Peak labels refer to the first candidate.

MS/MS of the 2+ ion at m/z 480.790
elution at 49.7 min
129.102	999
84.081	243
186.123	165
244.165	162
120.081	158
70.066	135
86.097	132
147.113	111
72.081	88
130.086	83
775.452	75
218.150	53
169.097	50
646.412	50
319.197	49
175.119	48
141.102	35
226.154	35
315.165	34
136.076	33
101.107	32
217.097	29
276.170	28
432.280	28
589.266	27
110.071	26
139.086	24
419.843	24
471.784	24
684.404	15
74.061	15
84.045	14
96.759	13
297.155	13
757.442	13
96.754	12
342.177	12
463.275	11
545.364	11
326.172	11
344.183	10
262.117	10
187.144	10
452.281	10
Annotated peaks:
147.113,y1
218.150,y2
319.197,y3
432.280,y4
545.364,y5
646.412,y6
775.452,y7
452.281,y8 2+
186.123,b2
315.165,b3
129.102,y1-H2O
130.086,y1-NH3
757.442,y7-H2O
169.097,b2-NH3
297.155,b3-H2O
471.784,p-H2O 2+
326.172,int ETL-H2O
344.183,int ETL
74.061,immonium T
84.045,immonium E-H2O
84.081,immonium K-NH3
86.097,immonium L/I
101.107,immonium K
Candidate sequences: {"GKETLLTAK": 0.99}
Modified residues: none | Monoisotopic mass: 959.5651 Da | Cleavages seen: 8 of 8 | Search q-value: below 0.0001 | Observed mass: 959.565 Da

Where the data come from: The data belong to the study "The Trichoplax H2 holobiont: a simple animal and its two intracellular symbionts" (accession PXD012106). Sample origin: Trichoplax sp. H2. Sample details: material: whole animals. For digestion, trypsin was used. Fragmentation was carried out by HCD, with Q Exactive as the instrument.